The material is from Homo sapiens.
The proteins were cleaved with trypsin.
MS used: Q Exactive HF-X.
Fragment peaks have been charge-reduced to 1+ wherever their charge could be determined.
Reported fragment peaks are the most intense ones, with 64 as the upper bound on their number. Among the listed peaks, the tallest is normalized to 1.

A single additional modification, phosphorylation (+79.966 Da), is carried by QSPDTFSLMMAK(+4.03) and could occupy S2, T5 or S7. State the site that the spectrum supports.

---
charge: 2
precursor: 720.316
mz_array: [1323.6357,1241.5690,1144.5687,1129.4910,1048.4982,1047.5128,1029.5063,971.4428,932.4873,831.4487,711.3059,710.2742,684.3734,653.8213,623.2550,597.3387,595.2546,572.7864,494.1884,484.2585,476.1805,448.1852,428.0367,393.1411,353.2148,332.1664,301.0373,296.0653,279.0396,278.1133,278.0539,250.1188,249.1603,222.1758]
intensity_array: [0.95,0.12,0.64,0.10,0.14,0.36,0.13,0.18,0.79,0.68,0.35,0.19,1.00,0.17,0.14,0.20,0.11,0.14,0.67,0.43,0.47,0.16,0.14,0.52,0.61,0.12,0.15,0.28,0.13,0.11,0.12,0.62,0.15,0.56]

The residue carrying it is S2: QS(+79.97)PDTFSLMMAK(+4.03). ion(s): y8 at 932.4873, y9 at 1047.5128 and y10 at 1144.5687 | fits: S2 | does not fit: T5. y6 at 684.3734, y7 at 831.4487 and y8 at 932.4873: consistent with S2, not with S7.

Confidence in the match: firm
Explained peaks: 222.18 -> y2; 353.21 -> y3; 484.26 -> y4; 597.34 -> y5; 684.37 -> y6; 831.45 -> y7; 932.49 -> y8; 1047.51 -> y9; 1144.57 -> y10; 572.79 -> y10++; 296.07 -> b2; 1029.51 -> y9-H2O; 278.05 -> b2-H2O; 279.04 -> b2-NH3; 711.31 -> p-H2O++; 332.17 -> internal SLM